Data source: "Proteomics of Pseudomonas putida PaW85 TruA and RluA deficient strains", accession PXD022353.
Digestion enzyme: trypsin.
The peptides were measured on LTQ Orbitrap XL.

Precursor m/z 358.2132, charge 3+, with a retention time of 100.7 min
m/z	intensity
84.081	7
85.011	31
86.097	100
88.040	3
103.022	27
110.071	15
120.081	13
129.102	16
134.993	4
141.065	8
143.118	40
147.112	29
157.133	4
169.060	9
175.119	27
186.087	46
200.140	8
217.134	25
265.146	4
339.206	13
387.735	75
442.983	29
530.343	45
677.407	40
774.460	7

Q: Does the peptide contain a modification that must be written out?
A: No modifications to list.

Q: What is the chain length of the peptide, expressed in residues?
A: Length: 10 residues.

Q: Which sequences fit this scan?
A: ANLPFGGIKR 99%

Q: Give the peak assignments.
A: 84.081 (immonium K-NH3) | 86.097 (immonium L/I) | 120.081 (immonium F) | 169.060 (b(2)-NH3) | 175.119 (y(1)) | 186.087 (b(2)) | 200.140 (y(3)-NH3++) | 339.206 (y(6)++) | 387.735 (y(7)++) | 530.343 (y(5)) | 677.407 (y(6)) | 774.460 (y(7))